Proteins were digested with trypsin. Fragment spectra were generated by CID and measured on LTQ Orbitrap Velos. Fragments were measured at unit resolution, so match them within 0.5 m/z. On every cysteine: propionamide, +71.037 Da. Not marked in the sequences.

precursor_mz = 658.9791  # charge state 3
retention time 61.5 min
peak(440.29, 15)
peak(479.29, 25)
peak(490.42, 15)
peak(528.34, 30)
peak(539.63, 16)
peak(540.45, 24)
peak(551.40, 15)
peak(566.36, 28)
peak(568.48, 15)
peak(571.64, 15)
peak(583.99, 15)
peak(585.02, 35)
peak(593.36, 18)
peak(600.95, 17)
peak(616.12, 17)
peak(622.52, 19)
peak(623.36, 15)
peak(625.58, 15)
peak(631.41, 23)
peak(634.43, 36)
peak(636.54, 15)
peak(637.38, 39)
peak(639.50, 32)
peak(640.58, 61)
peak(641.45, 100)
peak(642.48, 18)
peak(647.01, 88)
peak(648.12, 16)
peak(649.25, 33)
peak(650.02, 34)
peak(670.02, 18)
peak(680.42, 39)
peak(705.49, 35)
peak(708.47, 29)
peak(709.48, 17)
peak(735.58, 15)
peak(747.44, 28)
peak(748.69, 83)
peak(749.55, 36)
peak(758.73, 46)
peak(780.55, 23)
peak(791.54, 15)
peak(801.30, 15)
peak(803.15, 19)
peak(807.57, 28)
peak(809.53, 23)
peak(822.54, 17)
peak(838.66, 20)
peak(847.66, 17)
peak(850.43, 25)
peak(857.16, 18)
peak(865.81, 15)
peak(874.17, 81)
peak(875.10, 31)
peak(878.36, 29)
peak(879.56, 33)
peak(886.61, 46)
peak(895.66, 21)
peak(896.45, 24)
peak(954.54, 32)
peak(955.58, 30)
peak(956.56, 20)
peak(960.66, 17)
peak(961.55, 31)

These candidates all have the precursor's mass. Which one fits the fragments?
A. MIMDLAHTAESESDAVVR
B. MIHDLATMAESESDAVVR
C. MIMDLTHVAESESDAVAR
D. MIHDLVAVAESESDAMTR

Answer: D
Matching b and y ions: 3 for A, 4 for B, 5 for C and 14 for D.

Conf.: firm
Explained peaks: 583.99 (b11^2+), 593.36 (y5), 680.42 (y6), 780.55 (b7), 809.53 (y7), 850.43 (b16^2+), 865.81 (y16^2+), 879.56 (b8), 896.45 (y8)